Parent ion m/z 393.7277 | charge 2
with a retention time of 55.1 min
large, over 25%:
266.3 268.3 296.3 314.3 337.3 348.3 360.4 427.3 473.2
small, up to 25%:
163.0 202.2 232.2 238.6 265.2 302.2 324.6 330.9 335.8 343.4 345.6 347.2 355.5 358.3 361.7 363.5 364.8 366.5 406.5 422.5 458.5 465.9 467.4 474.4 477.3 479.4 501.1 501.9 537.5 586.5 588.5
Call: [Acetyl]-ASLLQGR (0.98)
Modified residues: acetylation on the N-terminus
Calculated monoisotopic mass: 785.4396 Da
Precursor mass error: +1.6 ppm
Share of listed intensity explained: 48%
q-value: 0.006
Fragment annotation:
- 232.2: y2
- 360.4: y3
- 473.2: y4
- 586.5: y5
- 337.3: y6²⁺
- 314.3: b3
- 427.3: b4
- 296.3: b3-H2O
- 537.5: b5-H2O
- 474.4: y4 13C

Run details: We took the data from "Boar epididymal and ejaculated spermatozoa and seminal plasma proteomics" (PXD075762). Sample from Sus scrofa domesticus. Sample details: strain: Pietrain; material: ejaculated spermatozoa; health: mature fertile; fraction: gel band 3; extract: SDS extraction, SDS-PAGE in-gel tryptic digest. The protein sample was treated with trypsin for digestion. Which instrument and fragmentation? LTQ Orbitrap Velos and CID. Fragment masses are of low resolution, good to about 0.5 m/z.